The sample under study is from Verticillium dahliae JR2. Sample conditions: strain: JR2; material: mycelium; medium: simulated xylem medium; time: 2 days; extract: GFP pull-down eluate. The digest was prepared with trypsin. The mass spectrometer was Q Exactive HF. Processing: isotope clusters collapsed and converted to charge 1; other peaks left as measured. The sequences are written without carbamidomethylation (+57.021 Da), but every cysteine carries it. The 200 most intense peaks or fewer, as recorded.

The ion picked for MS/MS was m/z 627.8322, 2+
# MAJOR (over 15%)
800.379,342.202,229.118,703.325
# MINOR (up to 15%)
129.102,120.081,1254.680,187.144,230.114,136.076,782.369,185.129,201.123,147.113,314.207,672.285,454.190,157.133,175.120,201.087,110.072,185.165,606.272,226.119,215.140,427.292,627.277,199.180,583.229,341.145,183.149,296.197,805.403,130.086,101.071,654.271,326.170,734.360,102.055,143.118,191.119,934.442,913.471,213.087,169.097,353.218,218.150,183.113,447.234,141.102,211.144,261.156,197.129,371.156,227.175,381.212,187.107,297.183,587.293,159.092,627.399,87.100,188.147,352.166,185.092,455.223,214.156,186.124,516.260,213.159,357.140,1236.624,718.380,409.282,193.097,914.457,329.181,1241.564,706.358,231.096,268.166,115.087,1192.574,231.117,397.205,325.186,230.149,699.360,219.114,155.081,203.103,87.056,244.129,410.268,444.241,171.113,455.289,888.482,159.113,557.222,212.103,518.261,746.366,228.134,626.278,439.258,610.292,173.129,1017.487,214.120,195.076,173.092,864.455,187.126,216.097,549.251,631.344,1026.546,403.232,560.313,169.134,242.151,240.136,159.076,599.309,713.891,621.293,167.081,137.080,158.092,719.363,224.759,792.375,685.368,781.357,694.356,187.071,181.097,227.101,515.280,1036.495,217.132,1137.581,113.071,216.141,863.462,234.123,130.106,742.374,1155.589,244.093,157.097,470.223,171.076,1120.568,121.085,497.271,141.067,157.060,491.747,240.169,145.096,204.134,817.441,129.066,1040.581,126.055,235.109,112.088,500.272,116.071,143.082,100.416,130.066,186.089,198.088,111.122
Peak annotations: 102.06 imm(E), 129.10 y1-H2O, 130.09 y1-NH3, 130.11 y1-H2O isotope, 147.11 y1, 155.08 internal PG, 173.09 internal EA-CO, 183.15 internal LP-CO, 199.18 internal LL-CO, 201.09 internal EA, 201.12 a2, 211.14 internal LP, 218.15 y2, 227.18 internal LL, 229.12 b2, 314.21 a3, 329.18 y3-H2O, 342.20 b3, 352.17 y7²⁺, 357.14 internal PGSD, 427.29 a4, 439.26 internal DLLP, 454.19 internal PPGSD, 455.29 b4, 549.25 y5, 557.22 internal PGSDEA, 606.27 y6, 703.33 y7, 782.37 y8-H2O, 800.38 y8, 913.47 y9, 1026.55 y10
Possible peptides:
* LDLLPPGSDEAK, confident
Modified residues: none; Formula: C55H91N13O20; Calculated monoisotopic mass: 1253.6503 Da; Mass error: -0.4 ppm; Bond coverage: 8 of 11; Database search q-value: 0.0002; Order taken from the database: L1-D2, S8-E10